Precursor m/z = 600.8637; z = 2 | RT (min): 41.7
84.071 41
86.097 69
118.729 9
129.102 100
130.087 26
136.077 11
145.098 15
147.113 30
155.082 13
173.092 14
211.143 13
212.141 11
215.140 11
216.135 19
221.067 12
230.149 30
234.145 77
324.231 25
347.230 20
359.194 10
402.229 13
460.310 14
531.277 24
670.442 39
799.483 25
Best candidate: ATTKEPLLISK
Match probability: 70%
Alternatives: ATTKEPLLLSK (30%)
Mass alone cannot separate the I and L versions.
Observed mass: 1199.713 Da
Fragment assignments for the leading candidate: 129.102 = y1-H2O, 234.145 = y2, 86.097 = immonium L/I, 670.442 = y6, 230.149 = int. TK, 147.113 = y1, 130.087 = y1-NH3, 799.483 = y7, 531.277 = b5, 347.230 = y3, 216.135 = y2-H2O, 145.098 = a2, 173.092 = b2, 460.310 = y4, 402.229 = b4, 211.143 = int. PL, 155.082 = b2-H2O, 212.141 = int. TK-H2O, 359.194 = int. TKE

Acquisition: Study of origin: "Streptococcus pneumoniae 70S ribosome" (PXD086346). The sample was prepared from Streptococcus pneumoniae TIGR4. Conditions of this sample: strain: TIGR4; material: purified 70S ribosome; genotype: wild type; extract: in-gel trypsin digest, three gel slices. Protease for the digest: trypsin. The peptides were measured on Q Exactive HF.